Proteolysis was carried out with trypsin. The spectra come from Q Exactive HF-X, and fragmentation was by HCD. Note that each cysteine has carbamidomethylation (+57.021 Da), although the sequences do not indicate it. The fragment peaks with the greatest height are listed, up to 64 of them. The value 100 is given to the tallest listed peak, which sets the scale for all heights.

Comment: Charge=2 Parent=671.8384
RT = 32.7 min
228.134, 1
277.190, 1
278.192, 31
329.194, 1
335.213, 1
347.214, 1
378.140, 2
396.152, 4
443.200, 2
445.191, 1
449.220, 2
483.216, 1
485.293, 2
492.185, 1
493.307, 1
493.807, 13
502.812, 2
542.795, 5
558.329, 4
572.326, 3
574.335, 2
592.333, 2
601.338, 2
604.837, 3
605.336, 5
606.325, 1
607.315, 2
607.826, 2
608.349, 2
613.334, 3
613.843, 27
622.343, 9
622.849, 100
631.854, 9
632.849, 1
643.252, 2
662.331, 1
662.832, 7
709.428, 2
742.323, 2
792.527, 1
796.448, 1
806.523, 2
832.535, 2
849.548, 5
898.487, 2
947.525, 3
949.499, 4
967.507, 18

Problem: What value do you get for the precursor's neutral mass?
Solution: Result 1341.662 Da; calc: (m/z − 1.00728) × 2.

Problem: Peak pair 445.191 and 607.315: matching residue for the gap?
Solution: They sit 162.124 apart, and that matches arginine (R) with a heavy SILAC label (residue mass 162.121).

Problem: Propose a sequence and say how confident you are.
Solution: EEHGGLIR[Label:13C(6)]S[Phospho]PR[Label:13C(6)] 0.99

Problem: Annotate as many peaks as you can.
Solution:
ion	m/z
y2	278.19
y3	445.19
y4	607.32
y8	947.53
y9 2+	542.80
b3	396.15
b8	898.49
y3-H3PO4	347.21
y7-H3PO4	792.53
y8-H3PO4	849.55
y9-H3PO4 2+	493.81
y10-H3PO4 2+	558.33
b3-H2O	378.14
b5-H2O	492.19
b9-H3PO4	967.51
precursor-H3PO4 2+	622.85
precursor-H2O 2+	662.83
internal-GGL	228.13